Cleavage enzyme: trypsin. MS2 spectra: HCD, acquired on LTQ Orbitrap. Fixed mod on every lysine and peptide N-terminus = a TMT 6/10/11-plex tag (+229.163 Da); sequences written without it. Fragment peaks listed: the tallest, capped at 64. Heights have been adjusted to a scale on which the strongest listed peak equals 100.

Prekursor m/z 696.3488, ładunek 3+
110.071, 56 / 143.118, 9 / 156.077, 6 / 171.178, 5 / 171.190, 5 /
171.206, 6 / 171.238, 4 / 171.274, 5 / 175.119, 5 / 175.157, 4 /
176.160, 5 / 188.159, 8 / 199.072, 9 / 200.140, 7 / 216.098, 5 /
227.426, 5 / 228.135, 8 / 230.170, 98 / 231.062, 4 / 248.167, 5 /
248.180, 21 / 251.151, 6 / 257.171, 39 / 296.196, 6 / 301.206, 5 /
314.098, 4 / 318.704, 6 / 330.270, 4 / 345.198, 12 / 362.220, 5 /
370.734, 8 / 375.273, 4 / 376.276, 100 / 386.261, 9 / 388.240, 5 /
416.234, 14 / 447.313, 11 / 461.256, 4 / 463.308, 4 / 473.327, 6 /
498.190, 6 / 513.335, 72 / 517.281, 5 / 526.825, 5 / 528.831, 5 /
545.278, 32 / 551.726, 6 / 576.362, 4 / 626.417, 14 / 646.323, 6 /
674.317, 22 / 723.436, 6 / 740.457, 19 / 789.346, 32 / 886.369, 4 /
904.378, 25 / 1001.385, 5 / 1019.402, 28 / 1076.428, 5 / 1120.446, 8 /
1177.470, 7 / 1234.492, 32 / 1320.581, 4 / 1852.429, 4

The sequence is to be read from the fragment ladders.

The precursor m/z of 696.3488 at charge 3+ translates to a neutral mass of 2086.025 Da.

y series, read from the C-terminus, beginning at water plus a proton (19.018):
y1 376.276: +357.258 = K(+229.16)
y2 513.335: +137.059 = H
y3 626.417: +113.082 = L/I
y4 740.457: +114.040 = N
Last y ion to MH+: 1346.57 = an unread stretch

b ladder, starting at 1.007 for a proton, read from the N-terminus:
b1 345.198: +344.191 = D with the terminal +229.16
b2 416.234: +71.036 = A
b3 545.278: +129.044 = E
b4 674.317: +129.039 = E
b5 789.346: +115.029 = D
b6 904.378: +115.032 = D
b7 1019.402: +115.024 = D
b8 1120.446: +101.044 = T
b9 1177.470: +57.024 = G
b10 1234.492: +57.022 = G

Between the cleavages of b 1234.492 and y 740.457, by the precursor mass: 113.09 = L/I

Matched to DAEEDDDTGGINLHK, 2086.022 Da calc. These steps cannot tell L from I.

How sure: confident
What each peak is: 376.276 is y1 | 230.170 is intact tag | 513.335 is y2 | 110.071 is immonium H | 257.171 is y2^2 | 1234.492 is b10 | 789.346 is b5 | 545.278 is b3 | 1019.402 is b7 | 904.378 is b6 | 674.317 is b4 | 740.457 is y4 | 626.417 is y3 | 416.234 is b2 | 345.198 is b1 | 370.734 is y4^2 | 228.135 is internal IN | 1120.446 is b8 | 200.140 is internal IN-28 | 1177.470 is b9 | 646.323 is a4 | 251.151 is internal LH | 723.436 is y4-17 | 388.240 is a2 | 517.281 is a3 | 362.220 is y4-17^2 | 1001.385 is b7-18 | 216.098 is internal TGG | 886.369 is b6-18 | 231.062 is internal DD